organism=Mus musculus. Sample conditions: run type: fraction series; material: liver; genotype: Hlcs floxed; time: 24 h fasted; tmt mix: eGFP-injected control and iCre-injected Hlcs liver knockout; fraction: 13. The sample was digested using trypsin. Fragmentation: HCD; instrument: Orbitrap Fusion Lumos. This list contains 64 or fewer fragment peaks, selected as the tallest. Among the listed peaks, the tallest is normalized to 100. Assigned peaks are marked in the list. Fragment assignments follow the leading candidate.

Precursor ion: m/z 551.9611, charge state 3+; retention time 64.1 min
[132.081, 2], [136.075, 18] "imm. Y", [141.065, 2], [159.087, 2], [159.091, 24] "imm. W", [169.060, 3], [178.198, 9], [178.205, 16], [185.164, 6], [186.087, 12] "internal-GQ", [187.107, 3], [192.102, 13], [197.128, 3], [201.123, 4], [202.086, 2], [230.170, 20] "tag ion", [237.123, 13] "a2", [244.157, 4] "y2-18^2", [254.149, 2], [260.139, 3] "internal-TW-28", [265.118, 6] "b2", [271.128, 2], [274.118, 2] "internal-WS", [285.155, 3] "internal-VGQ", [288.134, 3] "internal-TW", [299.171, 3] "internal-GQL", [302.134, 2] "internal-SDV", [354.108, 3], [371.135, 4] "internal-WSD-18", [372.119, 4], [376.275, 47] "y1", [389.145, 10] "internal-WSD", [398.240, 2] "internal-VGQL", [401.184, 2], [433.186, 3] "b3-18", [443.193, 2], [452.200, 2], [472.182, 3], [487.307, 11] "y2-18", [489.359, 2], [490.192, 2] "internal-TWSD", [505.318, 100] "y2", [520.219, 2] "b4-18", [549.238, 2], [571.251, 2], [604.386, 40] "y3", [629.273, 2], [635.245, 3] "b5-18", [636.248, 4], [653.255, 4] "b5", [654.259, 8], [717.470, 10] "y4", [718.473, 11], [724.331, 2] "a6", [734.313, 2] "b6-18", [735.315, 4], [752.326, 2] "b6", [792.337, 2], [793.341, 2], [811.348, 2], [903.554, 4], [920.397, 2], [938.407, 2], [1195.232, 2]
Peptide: YTWSDVGQLVEK[TMT6plex]
Probability correct: 99%
Could also be: nothing close
Modifications: a TMT 6/10/11-plex tag on K12
Molecular formula: C73[13C]4H117N16[15N]O23
Error: +0.1 ppm
Matched intensity: 73%
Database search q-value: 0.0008
Organism: Mus musculus
Observed mass: 1652.861 Da